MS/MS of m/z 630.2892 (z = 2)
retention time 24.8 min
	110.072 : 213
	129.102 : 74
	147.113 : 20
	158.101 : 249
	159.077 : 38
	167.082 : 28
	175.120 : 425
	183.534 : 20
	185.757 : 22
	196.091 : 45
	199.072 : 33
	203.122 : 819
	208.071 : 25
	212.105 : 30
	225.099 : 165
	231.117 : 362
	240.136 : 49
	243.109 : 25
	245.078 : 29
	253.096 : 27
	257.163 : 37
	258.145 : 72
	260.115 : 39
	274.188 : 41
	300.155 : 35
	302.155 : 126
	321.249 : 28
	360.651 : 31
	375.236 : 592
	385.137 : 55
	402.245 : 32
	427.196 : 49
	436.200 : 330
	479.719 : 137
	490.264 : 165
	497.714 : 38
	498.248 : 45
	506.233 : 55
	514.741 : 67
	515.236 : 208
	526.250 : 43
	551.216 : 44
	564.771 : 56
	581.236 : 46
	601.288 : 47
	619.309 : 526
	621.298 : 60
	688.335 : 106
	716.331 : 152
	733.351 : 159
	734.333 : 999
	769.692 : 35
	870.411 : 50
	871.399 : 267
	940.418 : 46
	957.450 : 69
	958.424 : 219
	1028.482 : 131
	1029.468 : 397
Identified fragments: y1 +R (175.120), y2 +V (274.188), y3 +T (375.236), y4 +D (490.264), y5 +E (619.309), y6 +N[Deamidated] (734.333), y7 +H (871.399), y7^2 (436.200), y8 +S (958.424), y8^2 (479.719), y9 +A (1029.468), y9^2 (515.236), y10^2 +V (564.771), b2 +MV (231.117), b3 +A (302.155), b5 +SH (526.250), y2-NH3 (257.163), y5-H2O (601.288), y6-H2O (716.331), y7-H2O^2 (427.196), y8-H2O (940.418), y9-H2O^2 (506.233), a2 (203.122), a5 (498.248), AS internal (159.077), SH internal (225.099), VAS-H2O internal (240.136), N[Deamidated]E internal (245.078), HN[Deamidated] internal (253.096), VAS internal (258.145), immonium H (110.072)
Putative peptide: MVASHN[Deamidated]EDTVR [very strong, 99%]
Molecular formula: C50H82N16O20S
Monoisotopic mass: 1258.5612 Da
Intensity explained: 81%
Backbone bonds with an ion: 10 of 10
Protein's organism: Homo sapiens
Precursor neutral mass: 1258.564 Da
Residues the ladder does not order: none

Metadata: Sample origin: Homo sapiens. The spectra were recorded with HCD fragmentation.